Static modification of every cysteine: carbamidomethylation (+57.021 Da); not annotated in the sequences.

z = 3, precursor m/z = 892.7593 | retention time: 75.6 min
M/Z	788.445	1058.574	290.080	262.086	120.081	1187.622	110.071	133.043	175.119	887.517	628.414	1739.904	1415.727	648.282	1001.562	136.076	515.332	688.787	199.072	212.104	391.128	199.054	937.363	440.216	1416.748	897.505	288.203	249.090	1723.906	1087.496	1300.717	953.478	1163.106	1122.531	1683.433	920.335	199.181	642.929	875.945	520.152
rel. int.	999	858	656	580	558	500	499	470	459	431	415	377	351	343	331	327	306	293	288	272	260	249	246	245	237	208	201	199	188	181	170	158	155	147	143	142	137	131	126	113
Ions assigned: y1 +R = 175.119, y2 +L = 288.203, y4 +NI = 515.332, y5 +L = 628.414, y6 +C = 788.445, y7 +V = 887.517, y8 +N = 1001.562, y9 +G = 1058.574, y10 +E = 1187.622, y11 +L = 1300.717, y12 +D = 1415.727, y15 +PNI = 1739.904, b2 +CE = 290.080, b3 +T = 391.128, b7 = 937.363, b11++ = 688.787, b4-H2O = 520.152, a1 = 133.043, a2 = 262.086, int. PN = 212.104, int. TM(+15.99) = 249.090, int. PNID = 440.216, imm H = 110.071, imm Y = 136.076
Possible sequences: {"CETM(+15.99)VYHPNIDLEGNVCLNILR": 0.99}
Chemical formula: C113H182N32O37S3 | Theoretical neutral mass: 2675.2506 Da | Explained intensity: 74% | Bonds covered: 14 of 21

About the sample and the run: The sample derives from Homo sapiens. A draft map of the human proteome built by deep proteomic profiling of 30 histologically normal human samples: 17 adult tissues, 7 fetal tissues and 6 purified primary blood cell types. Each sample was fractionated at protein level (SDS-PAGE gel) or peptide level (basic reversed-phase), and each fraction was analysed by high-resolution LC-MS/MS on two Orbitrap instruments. The sample: clinical group: histologically normal; time: adult; material: natural killer cells; extract: SDS-PAGE gel protein fractionation; method: gel fractionation, LTQ Orbitrap Elite; fraction: 20. Proteolysis was carried out with trypsin. Frag. method: HCD.